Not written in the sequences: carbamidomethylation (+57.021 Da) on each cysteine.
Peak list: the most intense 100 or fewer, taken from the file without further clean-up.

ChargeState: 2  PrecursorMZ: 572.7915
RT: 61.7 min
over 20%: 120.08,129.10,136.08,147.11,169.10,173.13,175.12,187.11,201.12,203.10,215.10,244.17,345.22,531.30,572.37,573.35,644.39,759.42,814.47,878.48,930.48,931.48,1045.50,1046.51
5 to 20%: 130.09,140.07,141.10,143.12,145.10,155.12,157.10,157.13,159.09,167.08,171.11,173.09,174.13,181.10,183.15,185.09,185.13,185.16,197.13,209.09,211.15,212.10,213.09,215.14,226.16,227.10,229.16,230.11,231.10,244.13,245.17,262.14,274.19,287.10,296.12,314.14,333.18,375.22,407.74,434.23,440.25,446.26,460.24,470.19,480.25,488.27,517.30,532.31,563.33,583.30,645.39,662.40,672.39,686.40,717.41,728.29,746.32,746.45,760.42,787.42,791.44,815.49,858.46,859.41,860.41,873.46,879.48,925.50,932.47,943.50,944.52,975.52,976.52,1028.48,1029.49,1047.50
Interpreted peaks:
175.12: y1
274.19: y2
345.22: y3
531.30: y4
644.39: y5
759.42: y6
873.46: y7
930.48: y8
1045.50: y9
215.10: b2
1028.48: y9-NH3
187.11: a2
244.13: a3
287.10: int DGN
159.09: immonium W
532.31: y4 iso1
645.39: y5 iso1
760.42: y6 iso1
931.48: y8 iso1
1029.49: y9-NH3 iso1
1046.51: y9 iso1
1047.50: y9 iso2
Match: VDGNDLWAVR [very strong]
Calculated monoisotopic mass: 1143.5673 Da; Observed mass: 1143.568 Da

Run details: Biological source: Sporothrix sp. Enzyme: trypsin. Tandem mass spectra were obtained on Orbitrap Exploris 480 by means of HCD fragmentation.